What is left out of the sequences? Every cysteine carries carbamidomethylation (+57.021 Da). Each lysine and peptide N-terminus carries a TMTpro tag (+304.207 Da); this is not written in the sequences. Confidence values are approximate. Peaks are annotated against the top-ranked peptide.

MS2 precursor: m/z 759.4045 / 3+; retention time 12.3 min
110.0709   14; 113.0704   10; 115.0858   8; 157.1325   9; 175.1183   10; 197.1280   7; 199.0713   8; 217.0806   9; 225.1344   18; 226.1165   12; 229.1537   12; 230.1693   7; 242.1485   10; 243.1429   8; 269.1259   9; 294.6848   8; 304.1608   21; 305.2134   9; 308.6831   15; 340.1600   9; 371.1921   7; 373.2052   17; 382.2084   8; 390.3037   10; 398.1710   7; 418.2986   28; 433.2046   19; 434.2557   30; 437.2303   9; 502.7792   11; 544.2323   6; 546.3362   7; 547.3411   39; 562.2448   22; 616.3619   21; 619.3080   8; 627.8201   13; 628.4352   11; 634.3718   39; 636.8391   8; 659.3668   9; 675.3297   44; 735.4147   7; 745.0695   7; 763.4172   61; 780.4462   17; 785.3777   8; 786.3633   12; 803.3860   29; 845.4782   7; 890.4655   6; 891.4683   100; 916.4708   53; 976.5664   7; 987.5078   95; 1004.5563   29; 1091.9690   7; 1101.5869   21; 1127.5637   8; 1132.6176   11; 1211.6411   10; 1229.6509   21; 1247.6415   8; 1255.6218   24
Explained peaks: 175.1183 y1, 304.1608 y2, 433.2046 y3, 562.2448 y4, 675.3297 y5, 803.3860 y6, 916.4708 y7, 987.5078 y8, 434.2557 b1, 547.3411 b2, 634.3718 b3, 763.4172 b4, 891.4683 b5, 1004.5563 b6, 1132.6176 b7, 544.2323 y4-H2O, 785.3777 y6-H2O, 786.3633 y6-NH3, 1127.5637 y9-NH3, 1255.6218 y10-NH3, 627.8201 y10-H2O²⁺, 616.3619 b3-H2O, 735.4147 a4, 976.5664 a6, 199.0713 internal SE-H2O, 217.0806 internal SE, 242.1485 internal QI, 371.1921 internal EQI, 305.2134 cleaved tag
Proposed peptide: ELSEQIQR(+0.98)ALQLEEER
Conf.: 90%
Lower-ranked matches: none in contention
Modified residues: citrullination on R8 | Bonds covered: 15 of 15 | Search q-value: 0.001 | Protein: Ezrin (EZR, P15311) | Species: Homo sapiens | Stretches of unproven order: none

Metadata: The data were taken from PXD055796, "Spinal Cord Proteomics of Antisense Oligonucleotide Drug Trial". Organism: Homo sapiens. Experimental condition: run type: fraction series; material: spinal cord tissue; extract: high-pH reversed-phase peptide fraction; fraction: 57. Enzyme used for proteolysis: trypsin. How were the spectra acquired? On Orbitrap Astral, using HCD.